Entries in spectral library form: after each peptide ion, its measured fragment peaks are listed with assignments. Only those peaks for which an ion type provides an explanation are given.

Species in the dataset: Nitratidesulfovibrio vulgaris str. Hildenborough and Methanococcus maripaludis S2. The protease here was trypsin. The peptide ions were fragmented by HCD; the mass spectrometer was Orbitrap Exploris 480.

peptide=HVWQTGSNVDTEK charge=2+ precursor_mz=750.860
110.072 30 (immonium H)
129.103 8 (y(1)-H2O)
130.086 4 (y(1)-NH3)
147.113 8 (y(1))
209.140 73 (a(2))
237.135 82 (b(2))
258.141 3 (y(2)-H2O)
286.156 1 (int VW)
315.145 1 (int WQ)
377.204 13 (y(3))
405.204 11 (b(3)-H2O)
423.215 12 (b(3))
446.708 2 (b(8)-H2O 2+)
492.231 10 (y(4))
505.248 2 (b(9) 2+)
551.274 9 (b(4))
591.301 4 (y(5))
634.312 3 (b(5)-H2O)
652.318 5 (b(5))
705.344 3 (y(6))
709.341 2 (b(6))
741.855 12 (p-H2O 2+)
792.370 4 (y(7))
796.371 1 (b(7))
849.398 14 (y(8))
910.418 5 (b(8))
932.428 2 (y(9)-H2O)
950.445 25 (y(9))
1009.492 6 (b(9))
1060.495 3 (y(10)-H2O)
1061.478 11 (y(10)-NH3)
1078.504 14 (y(10))
1124.512 7 (b(10))
1207.554 2 (b(11)-H2O)
1225.559 2 (b(11))
1246.574 8 (y(11)-H2O)
1247.556 6 (y(11)-NH3)
1264.583 100 (y(11))
1354.601 4 (b(12))
1363.654 12 (y(12))
Conf.: very strong

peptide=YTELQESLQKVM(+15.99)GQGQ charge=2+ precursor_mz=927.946
101.071 15 (immonium Q)
136.076 35 (immonium Y)
147.077 30 (y(1))
186.087 16 (y(2)-H2O)
187.072 15 (y(2)-NH3)
204.098 49 (y(2))
237.124 30 (a(2))
242.150 20 (int LQ)
247.108 56 (b(2)-H2O)
258.109 13 (int QE)
265.119 35 (b(2))
333.124 20 (int M(+15.99)GQ)
344.184 15 (int TEL)
353.181 16 (int ELQ-H2O)
371.193 24 (int ELQ)
372.149 14 (y(4)-NH3)
376.151 100 (b(3)-H2O)
389.179 24 (y(4))
394.162 90 (b(3))
479.251 21 (a(4))
489.234 14 (b(4)-H2O)
507.246 48 (b(4))
536.214 42 (y(5))
617.291 18 (b(5)-H2O)
699.378 28 (y(7)-CH4SO)
763.379 82 (y(7))
827.442 15 (y(8)-CH4SO)
833.369 15 (b(7)-H2O)
851.385 15 (b(7))
874.411 30 (y(8)-NH3)
891.437 50 (y(8))
918.948 18 (p-H2O 2+)
946.462 20 (b(8)-H2O)
964.464 14 (b(8))
1004.521 43 (y(9))
1027.556 25 (y(10)-CH4SO)
1073.541 21 (y(10)-H2O)
1091.554 93 (y(10))
1156.602 28 (y(11)-CH4SO)
1284.653 18 (y(12)-CH4SO)
1319.683 46 (b(11))
1331.632 30 (y(12)-NH3)
1348.659 44 (y(12))
1461.744 16 (y(13))
1466.723 25 (b(12))
Conf.: strong

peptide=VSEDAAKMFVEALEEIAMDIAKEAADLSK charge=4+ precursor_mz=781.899
102.055 25 (immonium E)
120.081 25 (immonium F)
129.103 35 (y(1)-H2O)
147.113 15 (y(1))
157.134 12 (int AL-CO)
159.113 29 (a(2))
185.129 12 (int AL)
187.108 31 (b(2))
215.140 14 (int LE-CO)
229.119 10 (int VE)
234.146 28 (y(2))
243.134 19 (int LE)
259.093 19 (int EE)
298.141 11 (b(3)-H2O)
314.172 11 (int EAL)
347.230 26 (y(3))
372.178 20 (int LEE)
443.215 20 (int EALE)
462.257 9 (y(4))
506.281 11 (int KMFV)
523.298 11 (y(10) 2+)
533.299 10 (y(5))
573.253 17 (b(6))
604.293 23 (b(11) 2+)
639.809 18 (b(12) 2+)
646.333 28 (y(12) 2+)
681.852 66 (y(13) 2+)
733.374 26 (y(7))
738.394 57 (y(14) 2+)
793.908 13 (y(15)-H2O 2+)
802.915 63 (y(15) 2+)
832.392 19 (b(8))
858.428 15 (y(16)-H2O 2+)
858.933 18 (y(16)-NH3 2+)
861.470 26 (y(8))
867.438 100 (y(16) 2+)
923.980 44 (y(17) 2+)
932.506 38 (y(9))
959.499 33 (y(18) 2+)
979.460 39 (b(9))
980.164 11 (y(27) 3+)
1009.172 19 (y(28) 3+)
1009.501 49 (y(28) 3+ 13C)
1024.022 23 (y(19) 2+)
1024.520 41 (y(19) 2+ 13C)
1045.591 17 (y(10))
1078.527 21 (b(10))
1147.091 11 (y(21) 2+)
1160.615 29 (y(11))
1207.574 13 (b(11))
1278.608 27 (b(12))
1291.659 20 (y(12))
1362.697 29 (y(13))
Conf.: very strong

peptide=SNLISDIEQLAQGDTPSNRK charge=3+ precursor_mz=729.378
101.072 4 (immonium Q)
129.103 12 (y(1)-H2O)
173.130 4 (int IS-CO)
174.089 5 (a(2))
185.057 8 (b(2)-NH3)
201.124 6 (int IS)
202.083 93 (b(2))
229.120 4 (int DI)
287.173 5 (a(3))
315.167 54 (b(3))
371.197 4 (int IEQ)
411.225 4 (b(4)-NH3)
428.253 5 (b(4))
445.195 7 (int SDIE)
537.277 4 (y(10) 2+)
601.346 20 (y(5))
649.337 5 (y(12)-NH3 2+)
657.839 8 (y(12) 2+)
702.393 22 (y(6))
722.364 10 (y(13) 2+)
778.910 15 (y(14) 2+)
817.426 4 (y(7))
836.422 14 (y(15) 2+)
870.930 6 (y(16)-H2O 2+)
871.429 11 (y(16)-NH3 2+)
874.440 27 (y(8))
879.939 100 (y(16) 2+)
927.480 5 (y(17)-H2O 2+)
936.482 58 (y(17) 2+)
984.505 3 (y(18)-NH3 2+)
993.023 21 (y(18) 2+)
1002.501 20 (y(9))
1073.541 30 (y(10))
1186.628 16 (y(11))
1314.696 5 (y(12))
1443.740 5 (y(13))
Conf.: very strong

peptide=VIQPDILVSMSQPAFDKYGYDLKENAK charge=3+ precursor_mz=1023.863
101.071 58 (immonium Q)
129.102 7 (y(1)-H2O)
185.165 60 (a(2))
201.124 4 (y(2)-NH3)
213.088 13 (int PD)
213.160 38 (b(2))
242.151 11 (int IQ)
326.172 22 (int PDI)
332.194 7 (y(3))
341.219 37 (b(3))
439.257 19 (int PDIL)
461.237 9 (y(4))
538.325 16 (int PDILV)
589.332 5 (y(5))
649.359 7 (b(6)-NH3)
666.382 7 (b(6))
702.417 17 (y(6))
817.443 5 (y(7))
879.943 21 (y(15) 2+)
910.459 6 (y(24) 3+)
935.464 7 (y(16)-NH3 2+)
987.485 12 (y(17) 2+)
1037.527 12 (y(9))
1053.012 12 (y(18) 2+)
1088.018 5 (y(19)-NH3 2+)
1096.530 49 (y(19) 2+)
1137.549 5 (y(20)-NH3 2+)
1200.593 11 (y(10))
1259.142 8 (y(22) 2+)
1328.689 9 (y(11))
1356.165 8 (y(24)-H2O 2+)
1356.663 15 (y(24)-NH3 2+)
1365.171 100 (y(24) 2+)
1420.688 14 (y(25)-NH3 2+)
1443.716 5 (y(12))
1758.882 14 (y(15))
Conf.: very strong